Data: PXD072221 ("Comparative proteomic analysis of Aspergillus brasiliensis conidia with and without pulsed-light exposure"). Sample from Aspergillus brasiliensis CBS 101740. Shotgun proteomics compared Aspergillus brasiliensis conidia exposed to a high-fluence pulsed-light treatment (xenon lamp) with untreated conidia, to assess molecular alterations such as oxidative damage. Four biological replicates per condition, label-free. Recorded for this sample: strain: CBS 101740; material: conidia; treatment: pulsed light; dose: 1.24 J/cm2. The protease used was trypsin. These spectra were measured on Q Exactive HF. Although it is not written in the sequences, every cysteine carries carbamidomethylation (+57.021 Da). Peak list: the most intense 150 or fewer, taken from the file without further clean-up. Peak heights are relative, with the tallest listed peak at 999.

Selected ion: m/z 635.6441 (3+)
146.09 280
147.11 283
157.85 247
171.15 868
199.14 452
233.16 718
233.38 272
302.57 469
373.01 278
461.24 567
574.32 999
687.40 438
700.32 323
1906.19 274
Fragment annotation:
147.11 → y1
461.24 → y4
574.32 → y5
687.40 → y6
199.14 → b2
700.32 → b6
171.15 → a2
Top hit: VVEENELEM[Oxidation]EIIANEK
Confidence: 90%
Mods: oxidation on M9; Molecular formula: C80H133N19O32S; Calculated mass: 1903.9085 Da; Precursor error: +1.0 ppm; Bonds covered: 6 of 15; From protein: UTP--glucose-1-phosphate uridylyltransferase (ASPBRDRAFT_59659, A0A1L9U4G0); Organism: Aspergillus brasiliensis